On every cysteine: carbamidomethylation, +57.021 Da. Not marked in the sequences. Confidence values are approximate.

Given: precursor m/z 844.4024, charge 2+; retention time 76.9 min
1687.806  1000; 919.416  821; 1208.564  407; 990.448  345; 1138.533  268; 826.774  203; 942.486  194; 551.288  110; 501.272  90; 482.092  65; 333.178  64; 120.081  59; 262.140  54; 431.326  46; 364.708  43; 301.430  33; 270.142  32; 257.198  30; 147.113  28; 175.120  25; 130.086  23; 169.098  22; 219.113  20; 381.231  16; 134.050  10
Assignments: y1 +K at 147.11 | y2 +D at 262.14 | y3 +A at 333.18 | y5 +AF at 551.29 | b7 at 919.42 | b8 +A at 990.45 | b10 +FA at 1208.56 | y1-NH3 at 130.09 | prec at 1687.81 | AF internal at 219.11 | imm. F at 120.08
Best match: [Formyl]-RLEFETDAFAFADK
Posterior probability: 0.65
Other candidates: -

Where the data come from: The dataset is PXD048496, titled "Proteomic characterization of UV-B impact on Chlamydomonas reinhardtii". Origin (species): Chlamydomonas reinhardtii. Sample conditions: material: cells, membrane-enriched pellet; treatment: UV-B; time: 16 h; medium: High Salt Medium. Enzymatic digestion was performed using trypsin. The spectra were recorded on Q Exactive HF.